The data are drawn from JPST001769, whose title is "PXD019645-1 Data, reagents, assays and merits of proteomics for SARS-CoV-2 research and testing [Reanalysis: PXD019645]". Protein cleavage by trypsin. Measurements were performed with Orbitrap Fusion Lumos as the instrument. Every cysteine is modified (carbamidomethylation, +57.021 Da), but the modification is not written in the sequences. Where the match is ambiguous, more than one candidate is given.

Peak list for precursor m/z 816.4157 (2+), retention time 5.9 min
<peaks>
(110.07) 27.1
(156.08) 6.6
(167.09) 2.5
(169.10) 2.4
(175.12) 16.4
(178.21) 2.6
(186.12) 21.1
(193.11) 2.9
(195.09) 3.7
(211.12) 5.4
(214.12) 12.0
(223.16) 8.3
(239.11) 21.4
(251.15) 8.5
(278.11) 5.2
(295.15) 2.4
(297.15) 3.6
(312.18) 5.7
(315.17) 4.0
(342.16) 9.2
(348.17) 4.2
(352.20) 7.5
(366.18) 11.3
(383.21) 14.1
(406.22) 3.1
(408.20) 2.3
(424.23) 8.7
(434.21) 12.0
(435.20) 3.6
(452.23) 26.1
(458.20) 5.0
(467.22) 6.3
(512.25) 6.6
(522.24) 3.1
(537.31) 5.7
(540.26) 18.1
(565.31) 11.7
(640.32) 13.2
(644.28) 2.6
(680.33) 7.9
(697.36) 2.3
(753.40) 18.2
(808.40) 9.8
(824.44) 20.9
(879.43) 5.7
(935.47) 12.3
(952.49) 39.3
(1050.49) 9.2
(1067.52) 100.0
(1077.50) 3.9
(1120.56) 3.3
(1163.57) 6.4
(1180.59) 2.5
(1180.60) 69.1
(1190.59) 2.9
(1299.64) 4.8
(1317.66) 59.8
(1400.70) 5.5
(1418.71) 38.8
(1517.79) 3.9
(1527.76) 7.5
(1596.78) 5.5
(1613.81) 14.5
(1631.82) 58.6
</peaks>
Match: NVTHIDQALQEAHR (confidence 99%)
PTMs: none; Calculated mass: 1630.8176 Da; Mass error: -0.4 ppm; Bonds covered: 13 of 13; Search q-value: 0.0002; Measured neutral mass: 1630.817 Da
Identified fragments: 175.12 y1; 312.18 y2; 383.21 y3; 512.25 y4; 640.32 y5; 753.40 y6; 824.44 y7; 952.49 y8; 1067.52 y9; 1180.60 y10; 1317.66 y11; 1418.71 y12; 1517.79 y13; 214.12 b2; 315.17 b3; 452.23 b4; 565.31 b5; 680.33 b6; 808.40 b7; 879.43 b8; 295.15 y2-NH3; 935.47 y8-NH3; 1050.49 y9-NH3; 1163.57 y10-NH3; 1400.70 y12-H2O; 297.15 b3-H2O; 434.21 b4-H2O; 435.20 b4-NH3; 186.12 a2; 424.23 a4; 537.31 a5; 1631.82 precursor; 211.12 internal-TH-CO; 223.16 internal-HI-CO; 239.11 internal-TH; 251.15 internal-HI; 352.20 internal-THI; 366.18 internal-HID; 467.22 internal-THID; 110.07 immonium H